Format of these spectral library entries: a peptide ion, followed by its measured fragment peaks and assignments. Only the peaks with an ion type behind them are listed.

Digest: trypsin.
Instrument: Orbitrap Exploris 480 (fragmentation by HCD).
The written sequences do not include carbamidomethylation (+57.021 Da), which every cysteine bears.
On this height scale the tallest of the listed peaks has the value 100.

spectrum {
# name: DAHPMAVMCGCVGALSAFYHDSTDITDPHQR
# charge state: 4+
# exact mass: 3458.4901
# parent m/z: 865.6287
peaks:
(104.053 m/z, 18) <imm(M)>
(110.071 m/z, 9) <imm(H)>
(120.081 m/z, 8) <imm(F)>
(133.043 m/z, 44) <imm(C(cam))>
(175.118 m/z, 10) <y1>
(218.059 m/z, 9) <int. CG>
(228.133 m/z, 11) <int. VGA>
(324.129 m/z, 19) <b3>
(537.289 m/z, 100) <y4>
(615.726 m/z, 8) <b11(2+)>
(623.260 m/z, 15) <b6>
(652.314 m/z, 9) <y5>
(722.330 m/z, 49) <b7>
(753.369 m/z, 13) <y6>
(853.366 m/z, 39) <b8>
(945.424 m/z, 22) <y16(2+)>
(981.463 m/z, 7) <y8>
(1001.957 m/z, 13) <y17(2+)>
(1013.404 m/z, 9) <b9>
(1037.485 m/z, 8) <y18(2+)>
(1066.000 m/z, 56) <y19(2+)>
(1070.413 m/z, 20) <b10>
(1115.538 m/z, 13) <y20(2+)>
(1169.553 m/z, 10) <y10>
(1230.448 m/z, 19) <b11>
(1266.551 m/z, 8) <y11-H2O>
(1284.578 m/z, 10) <y11>
(1421.632 m/z, 10) <y12>
}
P(correct): 99%

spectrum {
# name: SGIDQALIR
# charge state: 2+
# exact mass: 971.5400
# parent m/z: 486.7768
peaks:
(101.071 m/z, 4) <imm(Q)>
(117.066 m/z, 5) <a2>
(143.118 m/z, 12) <int. GI-CO>
(145.061 m/z, 11) <b2>
(157.133 m/z, 3) <int. AL-CO>
(171.113 m/z, 8) <int. GI>
(175.119 m/z, 22) <y1>
(185.127 m/z, 2) <int. AL>
(201.123 m/z, 8) <int. ID-CO>
(229.117 m/z, 6) <int. ID>
(244.092 m/z, 4) <int. DQ>
(258.144 m/z, 9) <b3>
(286.139 m/z, 7) <int. GID>
(288.202 m/z, 8) <y2>
(315.129 m/z, 3) <int. DQA>
(373.172 m/z, 7) <b4>
(401.287 m/z, 11) <y3>
(477.771 m/z, 2) <p-H2O(2+)>
(583.357 m/z, 6) <y5-NH3>
(600.383 m/z, 33) <y5>
(698.385 m/z, 7) <y6-NH3>
(715.409 m/z, 100) <y6>
(828.495 m/z, 8) <y7>
(885.514 m/z, 5) <y8>
}
P(correct): 99%

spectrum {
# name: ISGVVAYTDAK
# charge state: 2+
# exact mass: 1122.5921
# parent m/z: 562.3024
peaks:
(129.102 m/z, 49) <y1-H2O>
(130.086 m/z, 23) <y1-NH3>
(136.075 m/z, 22) <imm(Y)>
(147.113 m/z, 48) <y1>
(173.128 m/z, 41) <a2>
(201.123 m/z, 44) <b2>
(218.150 m/z, 16) <y2>
(240.134 m/z, 35) <b3-H2O>
(244.129 m/z, 17) <int. SGV>
(258.144 m/z, 28) <b3>
(316.150 m/z, 15) <y3-NH3>
(329.218 m/z, 33) <a4>
(357.215 m/z, 12) <b4>
(434.224 m/z, 19) <y4>
(597.286 m/z, 27) <y5>
(668.324 m/z, 58) <y6>
(767.392 m/z, 100) <y7>
(923.482 m/z, 70) <y9>
(1010.514 m/z, 82) <y10>
}
P(correct): 99%

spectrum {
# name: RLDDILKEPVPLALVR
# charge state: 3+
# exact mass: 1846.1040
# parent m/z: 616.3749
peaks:
(102.055 m/z, 12) <imm(E)>
(169.133 m/z, 19) <int. PV-CO>
(175.119 m/z, 10) <y1>
(183.149 m/z, 6) <int. PL-CO>
(197.128 m/z, 15) <int. PV>
(201.123 m/z, 4) <int. LD-CO>
(211.144 m/z, 5) <int. PL>
(227.102 m/z, 8) <int. EP>
(229.119 m/z, 4) <int. LD>
(242.187 m/z, 3) <int. LK>
(326.170 m/z, 3) <int. EPV>
(334.726 m/z, 18) <y6(2+)>
(385.217 m/z, 3) <b3>
(454.268 m/z, 3) <int. KEPV>
(458.307 m/z, 9) <y4>
(483.274 m/z, 10) <b8-H2O(2+)>
(492.278 m/z, 23) <b8(2+)>
(500.245 m/z, 15) <b4>
(540.809 m/z, 4) <b9(2+)>
(541.306 m/z, 5) <b9(2+) isotope>
(571.393 m/z, 5) <y5>
(590.342 m/z, 8) <b10(2+)>
(613.329 m/z, 18) <b5>
(668.444 m/z, 100) <y6>
(698.419 m/z, 7) <a6>
(726.414 m/z, 53) <b6>
(767.514 m/z, 6) <y7>
(854.510 m/z, 22) <b7>
(864.566 m/z, 66) <y8>
(965.541 m/z, 5) <b8-H2O>
(983.553 m/z, 19) <b8>
(993.608 m/z, 14) <y9>
(1121.704 m/z, 4) <y10>
(1179.670 m/z, 4) <b10>
}
P(correct): 99%

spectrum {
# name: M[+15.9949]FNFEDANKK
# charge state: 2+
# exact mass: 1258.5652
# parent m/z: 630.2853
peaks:
(120.081 m/z, 25) <imm(F)>
(129.102 m/z, 40) <y1-H2O>
(130.085 m/z, 10) <y1-NH3>
(147.112 m/z, 33) <y1>
(231.110 m/z, 12) <b2-CH4SO>
(267.115 m/z, 100) <a2>
(275.204 m/z, 14) <y2>
(295.110 m/z, 67) <b2>
(389.245 m/z, 9) <y3>
(409.151 m/z, 26) <b3>
(460.288 m/z, 22) <y4>
(556.213 m/z, 9) <b4>
(575.313 m/z, 25) <y5>
(598.288 m/z, 52) <p-CH4SO(2+)>
(704.352 m/z, 38) <y6>
(851.423 m/z, 68) <y7>
(948.442 m/z, 22) <y8-NH3>
(965.466 m/z, 96) <y8>
(1112.535 m/z, 22) <y9>
}
P(correct): 90%